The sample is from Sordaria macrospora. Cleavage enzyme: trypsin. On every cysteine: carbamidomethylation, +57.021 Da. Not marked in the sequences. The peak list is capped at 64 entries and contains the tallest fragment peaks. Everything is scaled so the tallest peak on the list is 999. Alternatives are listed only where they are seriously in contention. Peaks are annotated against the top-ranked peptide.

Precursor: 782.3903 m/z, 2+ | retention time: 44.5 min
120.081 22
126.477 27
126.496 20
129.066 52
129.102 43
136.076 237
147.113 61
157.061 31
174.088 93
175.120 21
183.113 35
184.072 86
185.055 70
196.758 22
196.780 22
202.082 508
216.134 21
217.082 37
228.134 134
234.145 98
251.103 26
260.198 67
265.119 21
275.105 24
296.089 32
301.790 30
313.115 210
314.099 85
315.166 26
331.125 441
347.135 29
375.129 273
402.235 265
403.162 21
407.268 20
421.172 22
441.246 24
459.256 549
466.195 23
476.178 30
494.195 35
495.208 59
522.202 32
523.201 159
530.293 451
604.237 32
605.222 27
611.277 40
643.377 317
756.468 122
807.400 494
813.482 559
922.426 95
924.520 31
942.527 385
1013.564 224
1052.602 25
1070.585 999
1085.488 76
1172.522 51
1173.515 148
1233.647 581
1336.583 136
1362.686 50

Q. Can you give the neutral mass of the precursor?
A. The m/z less the proton mass (1.00728), all multiplied by 2, is 1562.766 Da.

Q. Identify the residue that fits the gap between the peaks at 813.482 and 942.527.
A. The observed gap, 129.045, agrees with the residue mass of glutamate (E), 129.043.

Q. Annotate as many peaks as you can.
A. 147.113 = y1+; 234.145 = y2+; 402.235 = y4+; 459.256 = y5+; 530.293 = y6+; 643.377 = y7+; 756.468 = y8+; 813.482 = y9+; 942.527 = y10+; 1013.564 = y11+; 1070.585 = y12+; 1233.647 = y13+; 1362.686 = y14+; 202.082 = b2+; 331.125 = b3+; 129.102 = y1-H2O+; 216.134 = y2-H2O+; 441.246 = y5-H2O+; 924.520 = y10-H2O+; 184.072 = b2-H2O+; 185.055 = b2-NH3+; 313.115 = b3-H2O+; 314.099 = b3-NH3+; 476.178 = b4-H2O+; 604.237 = b6-H2O+; 605.222 = b6-NH3+; 174.088 = a2+; 217.082 = internal-SE; 421.172 = internal-EYGA; 136.076 = Imm-Y

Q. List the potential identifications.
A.
#1 NSEYGAEGLLAGPASK (0.99)
Probable co-eluting peptide: GAVYSYDPVGSYER/2 at m/z 781.86, with 129.066 = b2+; 175.120 = y1+; 228.134 = b3+; 611.277 = y5+; 807.400 = y7+; 922.426 = y8+; 1085.488 = y9+; 1172.522 = y10+